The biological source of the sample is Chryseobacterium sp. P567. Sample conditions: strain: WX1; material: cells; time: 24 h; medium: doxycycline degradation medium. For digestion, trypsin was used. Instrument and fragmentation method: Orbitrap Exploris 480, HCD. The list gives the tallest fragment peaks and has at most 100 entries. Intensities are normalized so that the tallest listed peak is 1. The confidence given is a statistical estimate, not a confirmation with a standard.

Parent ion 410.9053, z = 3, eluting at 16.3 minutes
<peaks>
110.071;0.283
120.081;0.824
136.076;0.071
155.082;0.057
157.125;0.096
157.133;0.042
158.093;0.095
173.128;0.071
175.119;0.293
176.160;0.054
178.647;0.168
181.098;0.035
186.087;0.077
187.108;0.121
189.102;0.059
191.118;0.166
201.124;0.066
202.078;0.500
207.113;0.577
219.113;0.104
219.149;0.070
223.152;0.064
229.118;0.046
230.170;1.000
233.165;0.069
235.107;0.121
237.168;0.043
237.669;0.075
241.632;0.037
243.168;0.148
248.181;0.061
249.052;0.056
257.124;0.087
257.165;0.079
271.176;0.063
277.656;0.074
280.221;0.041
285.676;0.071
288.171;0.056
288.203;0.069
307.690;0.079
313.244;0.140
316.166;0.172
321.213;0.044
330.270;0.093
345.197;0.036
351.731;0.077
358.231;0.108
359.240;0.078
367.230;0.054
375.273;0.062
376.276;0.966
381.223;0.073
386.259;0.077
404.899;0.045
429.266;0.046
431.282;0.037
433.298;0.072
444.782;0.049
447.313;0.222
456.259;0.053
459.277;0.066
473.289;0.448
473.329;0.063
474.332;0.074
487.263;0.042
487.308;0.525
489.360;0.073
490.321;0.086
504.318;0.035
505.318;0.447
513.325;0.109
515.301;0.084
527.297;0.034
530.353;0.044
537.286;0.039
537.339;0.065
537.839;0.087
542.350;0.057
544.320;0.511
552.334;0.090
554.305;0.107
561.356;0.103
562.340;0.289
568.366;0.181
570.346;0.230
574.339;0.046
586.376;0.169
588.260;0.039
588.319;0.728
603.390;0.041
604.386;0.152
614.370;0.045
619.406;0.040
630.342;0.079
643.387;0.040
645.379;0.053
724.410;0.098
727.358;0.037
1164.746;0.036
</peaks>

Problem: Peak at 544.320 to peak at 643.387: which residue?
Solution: The gap amounts to 99.067; the matching residue is valine (V) at residue mass 99.068.

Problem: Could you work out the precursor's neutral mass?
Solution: 1229.694 Da, where the mass equals 3 times (m/z − 1.00728).

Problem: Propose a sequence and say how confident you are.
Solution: DK[+229.1629]DVANAIR
Match probability: 99%

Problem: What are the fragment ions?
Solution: y1-NH3 (158.093), y1 (175.119), cleaved tag (230.170), y2-NH3 (271.176), y2 (288.203), y3 (359.240), prec-H2O+++ (404.899), b2 (473.289), y5-NH3 (527.297), y5 (544.320), b3 (588.319), y6 (643.387)